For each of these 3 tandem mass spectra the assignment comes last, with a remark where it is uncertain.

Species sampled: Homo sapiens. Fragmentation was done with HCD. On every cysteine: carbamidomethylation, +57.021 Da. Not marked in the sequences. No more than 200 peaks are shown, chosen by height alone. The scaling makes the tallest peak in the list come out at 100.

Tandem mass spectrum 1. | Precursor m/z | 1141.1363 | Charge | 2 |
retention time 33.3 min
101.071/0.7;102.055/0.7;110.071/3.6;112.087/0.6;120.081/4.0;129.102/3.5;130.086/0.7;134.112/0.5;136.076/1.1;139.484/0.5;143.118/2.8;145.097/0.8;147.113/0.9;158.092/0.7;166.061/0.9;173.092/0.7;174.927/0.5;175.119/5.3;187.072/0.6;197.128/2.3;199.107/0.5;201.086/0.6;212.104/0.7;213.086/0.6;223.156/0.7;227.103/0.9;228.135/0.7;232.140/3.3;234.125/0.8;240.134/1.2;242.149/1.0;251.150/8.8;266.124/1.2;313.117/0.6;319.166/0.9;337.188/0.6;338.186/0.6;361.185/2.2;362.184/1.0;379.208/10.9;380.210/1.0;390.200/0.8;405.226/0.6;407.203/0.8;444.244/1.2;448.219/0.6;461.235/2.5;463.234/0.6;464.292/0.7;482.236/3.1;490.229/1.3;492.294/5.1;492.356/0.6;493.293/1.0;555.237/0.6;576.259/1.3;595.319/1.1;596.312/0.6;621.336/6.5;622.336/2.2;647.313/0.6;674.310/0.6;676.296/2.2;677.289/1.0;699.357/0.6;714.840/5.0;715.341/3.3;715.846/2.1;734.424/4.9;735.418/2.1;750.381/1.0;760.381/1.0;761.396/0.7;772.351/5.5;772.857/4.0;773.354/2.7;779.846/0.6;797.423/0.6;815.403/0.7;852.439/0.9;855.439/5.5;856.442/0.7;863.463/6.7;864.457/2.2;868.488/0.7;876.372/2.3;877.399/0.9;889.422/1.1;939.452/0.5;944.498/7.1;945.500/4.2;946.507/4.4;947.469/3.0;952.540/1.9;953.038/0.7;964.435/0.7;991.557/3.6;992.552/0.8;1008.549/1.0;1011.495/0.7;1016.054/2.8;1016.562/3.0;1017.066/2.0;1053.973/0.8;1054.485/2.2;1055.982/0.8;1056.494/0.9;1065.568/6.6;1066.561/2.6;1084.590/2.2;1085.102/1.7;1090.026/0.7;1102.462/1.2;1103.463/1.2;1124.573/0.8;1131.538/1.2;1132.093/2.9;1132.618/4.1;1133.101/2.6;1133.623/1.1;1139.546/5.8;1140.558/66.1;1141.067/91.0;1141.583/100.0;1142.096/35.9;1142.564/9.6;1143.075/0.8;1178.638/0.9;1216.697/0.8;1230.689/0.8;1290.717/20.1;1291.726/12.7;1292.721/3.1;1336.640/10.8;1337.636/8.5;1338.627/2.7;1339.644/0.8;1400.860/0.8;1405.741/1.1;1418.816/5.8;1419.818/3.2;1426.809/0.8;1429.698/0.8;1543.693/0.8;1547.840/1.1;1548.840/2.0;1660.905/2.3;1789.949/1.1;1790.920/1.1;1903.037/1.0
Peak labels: 175.119 [y1+]; 482.236 [y4+]; 595.319 [y5+]; 855.439 [y7+]; 1065.568 [y9+]; 1290.717 [y11+]; 1418.816 [y12+]; 1547.840 [y13+]; 1016.054 [y17++]; 1084.590 [y18++]; 251.150 [b2+]; 379.208 [b3+]; 492.294 [b4+]; 621.336 [b5+]; 734.424 [b6+]; 863.463 [b7+]; 991.557 [b8+]; 1216.697 [b10+]; 158.092 [y1-NH3+]; 362.184 [b3-NH3+]; 223.156 [a2+]; 1132.618 [precursor-NH3++]; 242.149 [int(QI)]; 266.124 [int(HQ)]; 101.071 [Imm-Q]; 102.055 [Imm-E]; 110.071 [Imm-H]; 112.087 [Imm-R-NH3]; 136.076 [Imm-Y]; 380.210 [b3+ isotope]; 493.293 [b4+ isotope]; 622.336 [b5+ isotope]; 856.442 [y7+ isotope]; 1016.562 [y17++ isotope]; 1017.066 [y17++ 2nd isotope]; 1291.726 [y11+ isotope]; 1292.721 [y11+ 2nd isotope]; 1419.818 [y12+ isotope]; 1548.840 [y13+ isotope]
Candidates, best first:
- LHQIELEKPKPIPYIYGSR (prob. 0.99)

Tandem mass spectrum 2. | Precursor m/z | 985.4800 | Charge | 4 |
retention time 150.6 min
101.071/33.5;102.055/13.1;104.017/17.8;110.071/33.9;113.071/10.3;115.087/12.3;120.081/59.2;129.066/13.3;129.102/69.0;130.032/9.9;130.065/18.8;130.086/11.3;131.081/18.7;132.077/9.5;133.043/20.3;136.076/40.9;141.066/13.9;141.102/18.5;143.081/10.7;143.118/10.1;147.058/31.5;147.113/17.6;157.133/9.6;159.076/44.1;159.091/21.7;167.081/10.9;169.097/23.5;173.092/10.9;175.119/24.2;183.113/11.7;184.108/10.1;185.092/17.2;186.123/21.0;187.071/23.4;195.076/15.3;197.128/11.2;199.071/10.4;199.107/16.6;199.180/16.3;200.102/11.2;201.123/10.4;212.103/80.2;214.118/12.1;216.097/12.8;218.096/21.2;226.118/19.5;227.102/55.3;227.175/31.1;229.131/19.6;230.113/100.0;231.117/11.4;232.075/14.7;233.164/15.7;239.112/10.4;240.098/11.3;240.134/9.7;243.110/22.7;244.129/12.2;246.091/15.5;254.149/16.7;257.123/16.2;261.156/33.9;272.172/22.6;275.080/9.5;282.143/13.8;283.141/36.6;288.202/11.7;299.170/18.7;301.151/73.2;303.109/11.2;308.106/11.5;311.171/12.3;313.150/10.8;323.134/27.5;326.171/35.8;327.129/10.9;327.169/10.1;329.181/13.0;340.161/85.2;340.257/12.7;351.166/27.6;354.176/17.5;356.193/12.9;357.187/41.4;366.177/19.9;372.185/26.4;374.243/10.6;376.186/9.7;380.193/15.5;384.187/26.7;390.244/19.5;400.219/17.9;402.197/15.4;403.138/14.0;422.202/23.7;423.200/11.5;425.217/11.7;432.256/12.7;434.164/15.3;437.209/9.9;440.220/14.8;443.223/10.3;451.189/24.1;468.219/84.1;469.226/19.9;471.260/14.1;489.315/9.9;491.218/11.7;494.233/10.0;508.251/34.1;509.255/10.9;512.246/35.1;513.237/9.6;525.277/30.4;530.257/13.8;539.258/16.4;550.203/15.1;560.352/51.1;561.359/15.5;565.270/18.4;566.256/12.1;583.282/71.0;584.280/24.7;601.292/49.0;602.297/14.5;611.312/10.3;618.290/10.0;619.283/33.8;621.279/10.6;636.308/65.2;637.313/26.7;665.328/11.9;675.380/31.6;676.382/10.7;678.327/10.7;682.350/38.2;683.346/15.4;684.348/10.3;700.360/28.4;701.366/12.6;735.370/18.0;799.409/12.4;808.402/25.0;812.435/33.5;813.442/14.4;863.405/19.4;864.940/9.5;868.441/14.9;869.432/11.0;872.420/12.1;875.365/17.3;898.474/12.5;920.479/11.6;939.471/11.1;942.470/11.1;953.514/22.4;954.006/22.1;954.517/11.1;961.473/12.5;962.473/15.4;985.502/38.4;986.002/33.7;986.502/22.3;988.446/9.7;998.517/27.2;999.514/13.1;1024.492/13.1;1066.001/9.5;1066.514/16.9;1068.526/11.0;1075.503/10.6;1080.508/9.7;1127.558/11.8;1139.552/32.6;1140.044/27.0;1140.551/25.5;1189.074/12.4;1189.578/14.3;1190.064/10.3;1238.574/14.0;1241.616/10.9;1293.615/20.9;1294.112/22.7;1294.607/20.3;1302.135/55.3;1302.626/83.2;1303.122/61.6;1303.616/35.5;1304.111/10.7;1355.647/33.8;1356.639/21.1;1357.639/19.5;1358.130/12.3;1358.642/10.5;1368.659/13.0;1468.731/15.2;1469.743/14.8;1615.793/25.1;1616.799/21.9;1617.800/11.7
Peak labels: 147.113 [y1+]; 390.244 [y3+]; 489.315 [y4+]; 560.352 [y5+]; 675.380 [y6+]; 812.435 [y7+]; 998.517 [y8+]; 1127.558 [y9+]; 1241.616 [y10+]; 1355.647 [y11+]; 678.327 [y11++]; 1468.731 [y12+]; 1615.793 [y13+]; 808.402 [y13++]; 864.940 [y14++]; 1066.001 [y17++]; 1139.552 [y18++]; 1189.074 [y19++]; 1302.135 [y21++]; 159.076 [b2+]; 230.113 [b3+]; 301.151 [b4+]; 402.197 [b5+]; 530.257 [b6+]; 601.292 [b7+]; 700.360 [b8+]; 868.441 [b10+]; 129.102 [y1-H2O+]; 130.086 [y1-NH3+]; 1293.615 [y21-NH3++]; 141.066 [b2-H2O+]; 212.103 [b3-H2O+]; 283.141 [b4-H2O+]; 384.187 [b5-H2O+]; 512.246 [b6-H2O+]; 583.282 [b7-H2O+]; 682.350 [b8-H2O+]; 131.081 [a2+]; 115.087 [int(AA-CO)]; 141.102 [int(PA-CO)]; 143.081 [int(AA)]; 169.097 [int(PA)]; 173.092 [int(AT)]; 187.071 [int(DA)]; 197.128 [int(VP)]; 199.107 [int(PE-CO)]; 200.102 [int(QA)]; 214.118 [int(AAA)]; 226.118 [int(QP)]; 227.102 [int(PE)]; 229.131 [int(QQ-CO)]; 243.110 [int(NQ)]; 244.129 [int(AAT)]; 257.123 [int(QQ)]; 275.080 [int(CN)]; 299.170 [int(QAV)]; 308.106 [int(FC)]; 326.171 [int(PEV)]; 340.161 [int(PNQ)]; 354.176 [int(QQP)]; 356.193 [int(NQI)]; 372.185 [int(AATQ)]; 374.243 [int(IFI)]; 376.186 [int(EVF)]; 380.193 [int(PAPN)]; 400.219 [int(TQAV)]; 403.138 [int(CNQ)]; 423.200 [int(HDAV)]; 468.219 [int(PNQQ)]; 508.251 [int(PAPNQ)]; 565.270 [int(PNQQP)]; 636.308 [int(PAPNQQ)]; 101.071 [Imm-Q]; 102.055 [Imm-E]; 110.071 [Imm-H]; 120.081 [Imm-F]; 133.043 [Imm-C(cam)]; 159.091 [Imm-W]; 231.117 [b3+ isotope]; 469.226 [int(PNQQ) isotope]; 509.255 [int(PAPNQ) isotope]; 561.359 [y5+ isotope]; 584.280 [b7-H2O+ isotope]; 602.297 [b7+ isotope]; 637.313 [int(PAPNQQ) isotope]; 676.382 [y6+ isotope]; 701.366 [b8+ isotope]; 813.442 [y7+ isotope]; 999.514 [y8+ isotope]; 1140.044 [y18++ isotope]; 1140.551 [y18++ 2nd isotope]; 1189.578 [y19++ isotope]; 1294.112 [y21-NH3++ isotope]; 1294.607 [y21-NH3++ 2nd isotope]; 1302.626 [y21++ isotope]; 1303.122 [y21++ 2nd isotope]; 1303.616 [y21++ 3rd isotope]; 1469.743 [y12+ isotope]; 1616.799 [y13+ isotope]; 1617.800 [y13+ 2nd isotope]
Candidates, best first:
- SAAATQAVPAPNQQPEVFCNQIFINNEWHDAVSRK isolated at M+1 (prob. 0.55)
- SAAATQAVPAPN(+0.98)QQPEVFCNQIFINNEWHDAVSRK (prob. 0.20)
- SAAATQAVPAPNQ(+0.98)QPEVFCNQIFINNEWHDAVSRK (prob. 0.10)
- SAAATQAVPAPNQQ(+0.98)PEVFCNQIFINNEWHDAVSRK (prob. 0.05)

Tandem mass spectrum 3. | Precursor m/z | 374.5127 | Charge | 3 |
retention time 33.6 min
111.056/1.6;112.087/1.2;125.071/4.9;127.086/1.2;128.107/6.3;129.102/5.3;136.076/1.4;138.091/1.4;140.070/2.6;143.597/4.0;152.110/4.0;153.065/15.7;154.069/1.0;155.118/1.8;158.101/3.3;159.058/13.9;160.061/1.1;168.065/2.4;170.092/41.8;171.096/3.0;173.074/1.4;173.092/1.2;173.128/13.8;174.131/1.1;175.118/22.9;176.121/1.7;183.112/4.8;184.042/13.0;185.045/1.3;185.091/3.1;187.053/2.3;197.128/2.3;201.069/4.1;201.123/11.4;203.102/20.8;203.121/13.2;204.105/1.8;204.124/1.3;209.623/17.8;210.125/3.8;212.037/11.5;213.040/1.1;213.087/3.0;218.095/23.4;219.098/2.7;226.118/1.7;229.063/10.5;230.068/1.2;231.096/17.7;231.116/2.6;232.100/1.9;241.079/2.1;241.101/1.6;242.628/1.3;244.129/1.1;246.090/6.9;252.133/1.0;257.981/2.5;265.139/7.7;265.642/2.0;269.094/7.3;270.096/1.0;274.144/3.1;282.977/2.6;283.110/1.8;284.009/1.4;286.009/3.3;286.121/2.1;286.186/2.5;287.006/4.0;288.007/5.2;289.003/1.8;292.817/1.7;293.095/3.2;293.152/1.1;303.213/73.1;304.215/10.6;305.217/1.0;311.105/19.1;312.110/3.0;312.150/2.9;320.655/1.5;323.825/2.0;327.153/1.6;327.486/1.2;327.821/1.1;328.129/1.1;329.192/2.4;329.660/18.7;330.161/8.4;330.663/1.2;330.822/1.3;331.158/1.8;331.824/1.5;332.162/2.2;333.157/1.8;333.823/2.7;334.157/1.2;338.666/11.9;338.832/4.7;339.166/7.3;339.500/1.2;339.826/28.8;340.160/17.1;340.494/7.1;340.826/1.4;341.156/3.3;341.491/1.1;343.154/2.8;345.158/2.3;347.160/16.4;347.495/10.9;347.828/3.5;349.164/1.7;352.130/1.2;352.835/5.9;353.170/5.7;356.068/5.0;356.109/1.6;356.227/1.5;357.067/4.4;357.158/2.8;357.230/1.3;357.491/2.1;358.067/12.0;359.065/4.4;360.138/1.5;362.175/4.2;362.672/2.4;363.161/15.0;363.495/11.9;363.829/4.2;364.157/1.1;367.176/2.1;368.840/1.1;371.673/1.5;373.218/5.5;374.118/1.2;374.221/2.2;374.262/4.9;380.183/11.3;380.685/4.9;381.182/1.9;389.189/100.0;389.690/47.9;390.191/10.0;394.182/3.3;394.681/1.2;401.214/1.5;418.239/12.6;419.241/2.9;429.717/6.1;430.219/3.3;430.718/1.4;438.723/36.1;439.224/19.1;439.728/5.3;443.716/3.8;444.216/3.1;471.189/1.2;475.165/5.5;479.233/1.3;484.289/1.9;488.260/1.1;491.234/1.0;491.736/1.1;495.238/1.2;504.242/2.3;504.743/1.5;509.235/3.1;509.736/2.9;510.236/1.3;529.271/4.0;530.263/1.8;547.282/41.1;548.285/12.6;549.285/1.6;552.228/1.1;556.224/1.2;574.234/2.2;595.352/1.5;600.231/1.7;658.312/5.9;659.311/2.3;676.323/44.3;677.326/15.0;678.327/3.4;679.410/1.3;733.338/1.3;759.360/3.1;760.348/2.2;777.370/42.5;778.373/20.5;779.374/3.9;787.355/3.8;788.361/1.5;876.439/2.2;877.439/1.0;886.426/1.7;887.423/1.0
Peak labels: 175.118 [y1+]; 303.213 [y2+]; 152.110 [y2++]; 418.239 [y3+]; 209.623 [y3++]; 547.282 [y4+]; 274.144 [y4++]; 676.323 [y5+]; 338.666 [y5++]; 777.370 [y6+]; 389.189 [y6++]; 876.439 [y7+]; 438.723 [y7++]; 292.817 [y7+++]; 504.242 [y8++]; 246.090 [b2+]; 345.158 [b3+]; 286.186 [y2-NH3+]; 143.597 [y2-NH3++]; 401.214 [y3-NH3+]; 529.271 [y4-H2O+]; 265.139 [y4-H2O++]; 658.312 [y5-H2O+]; 329.660 [y5-H2O++]; 759.360 [y6-H2O+]; 760.348 [y6-NH3+]; 380.183 [y6-H2O++]; 429.717 [y7-H2O++]; 495.238 [y8-H2O++]; 229.063 [b2-NH3+]; 328.129 [b3-NH3+]; 218.095 [a2+]; 368.840 [precursor-NH3+++]; 173.128 [int(VT-CO)]; 183.112 [int(VT-H2O)]; 201.123 [int(VT)]; 203.102 [int(TE-CO)]; 203.121 [int(MV-CO)]; 213.087 [int(TE-H2O)]; 231.096 [int(TE)]; 231.116 [int(MV)]; 244.129 [int(DK)]; 332.162 [int(MVT)]; 356.109 [int(EED-H2O)]; 360.138 [int(TEE)]; 374.118 [int(EED)]; 475.165 [int(TEED)]; 112.087 [Imm-R-NH3]; 174.131 [int(VT-CO) isotope]; 176.121 [y1+ isotope]; 204.105 [int(TE-CO) isotope]; 204.124 [int(MV-CO) isotope]; 210.125 [y3++ isotope]; 219.098 [a2+ isotope]; 230.068 [b2-NH3+ isotope]; 232.100 [int(TE) isotope]; 265.642 [y4-H2O++ isotope]; 293.152 [y7+++ isotope]; 304.215 [y2+ isotope]; 305.217 [y2+ 2nd isotope]; 330.161 [y5-H2O++ isotope]; 330.663 [y5-H2O++ 2nd isotope]; 339.166 [y5++ isotope]; 380.685 [y6-H2O++ isotope]; 389.690 [y6++ isotope]; 390.191 [y6++ 2nd isotope]; 419.241 [y3+ isotope]; 430.219 [y7-H2O++ isotope]; 430.718 [y7-H2O++ 2nd isotope]; 439.224 [y7++ isotope]; 439.728 [y7++ 2nd isotope]; 504.743 [y8++ isotope]; 548.285 [y4+ isotope]; 549.285 [y4+ 2nd isotope]; 659.311 [y5-H2O+ isotope]; 677.326 [y5+ isotope]; 678.327 [y5+ 2nd isotope]; 778.373 [y6+ isotope]; 779.374 [y6+ 2nd isotope]; 877.439 [y7+ isotope]
Candidates, best first:
- NMVTEEDKR (prob. 0.99)